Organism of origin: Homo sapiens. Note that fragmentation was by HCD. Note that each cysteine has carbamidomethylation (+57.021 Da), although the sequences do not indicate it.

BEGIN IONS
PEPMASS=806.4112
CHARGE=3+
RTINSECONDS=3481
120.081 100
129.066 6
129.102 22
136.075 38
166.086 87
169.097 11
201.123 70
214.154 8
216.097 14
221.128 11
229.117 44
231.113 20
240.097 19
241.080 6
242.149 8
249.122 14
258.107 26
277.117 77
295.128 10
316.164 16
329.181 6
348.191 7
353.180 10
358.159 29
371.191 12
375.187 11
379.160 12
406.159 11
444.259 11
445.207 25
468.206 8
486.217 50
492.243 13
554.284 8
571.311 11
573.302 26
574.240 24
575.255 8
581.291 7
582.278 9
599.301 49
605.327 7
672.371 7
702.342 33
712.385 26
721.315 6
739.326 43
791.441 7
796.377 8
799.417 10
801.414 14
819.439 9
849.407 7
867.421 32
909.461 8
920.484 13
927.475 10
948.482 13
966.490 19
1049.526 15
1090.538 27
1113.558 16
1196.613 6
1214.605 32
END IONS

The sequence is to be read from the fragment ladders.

The uncharged mass of the precursor at m/z 806.4112 (3+) is 2416.212 Da.

Reading the y ions from the C-terminus, with water plus a proton (19.018) as the start:
y1 166.086: +147.068 = F
y2 295.128: +129.042 = E
y(n) 739.326: +444.198 = a stretch of undetermined residues
y(n) 867.421: +128.095 = K
y(n) 966.490: +99.069 = V
y(n) 1113.558: +147.068 = F
y(n) 1214.605: +101.047 = T
The gap from the last y ion to the whole peptide (MH+) is 1202.61, which corresponds to a stretch of undetermined residues

For the b series, read from the N-terminus and start from a proton (1.007):
b2 229.117: +228.110 = a gap (could be D + L/I, or E + V, or M + P, in either order)
b3 358.159: +129.042 = E
b4 486.217: +128.058 = Q
b5 599.301: +113.084 = L/I
b6 712.385: +113.084 = L/I
b7 799.417: +87.032 = S
b8 927.475: +128.058 = Q
b9 1090.538: +163.063 = Y

b 1090.538 plus y 1214.605 differs from the neutral mass plus two protons by 113.08 = L/I

Partial sequence: (228.110 Da)EQLLSQYLTFVK(444.198 Da)EF. Read L as L or I.

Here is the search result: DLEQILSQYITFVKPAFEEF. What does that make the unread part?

DL accounts for the 228.110 gap (calc. 228.111).
PAFE accounts for the 444.198 gap (calc. 444.201).
Its calculated mass is 2416.220 Da, and the precursor gives 2416.212.

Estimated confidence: firm
Assignments: 120.081 (Imm-F); 136.075 (Imm-Y); 166.086 (y1); 169.097 (int(PA)); 201.123 (a2); 214.154 (int(QI-CO)); 216.097 (int(SQ)); 221.128 (int(TF-CO)); 229.117 (b2); 231.113 (int(TF-H2O)); 240.097 (int(EQ-H2O)); 242.149 (int(QI)); 249.122 (int(TF)); 258.107 (int(EQ)); 277.117 (y2-H2O); 295.128 (y2); 316.164 (int(PAF)); 329.181 (int(LSQ)); 348.191 (int(TFV)); 353.180 (int(LEQ-H2O)); 358.159 (b3); 371.191 (int(LEQ)); 379.160 (int(SQY)); 406.159 (y3-H2O); 444.259 (int(KPAF)); 445.207 (int(PAFE)); 468.206 (b4-H2O); 486.217 (b4); 492.243 (int(LSQY)); 571.311 (a5); 581.291 (b5-H2O); 582.278 (b5-NH3); 599.301 (b5); 712.385 (b6); 721.315 (y6-H2O); 739.326 (y6); 799.417 (b7); 849.407 (y7-H2O); 867.421 (y7); 909.461 (b8-H2O); 927.475 (b8); 948.482 (y8-H2O); 966.490 (y8); 1090.538 (b9); 1113.558 (y9); 1214.605 (y10)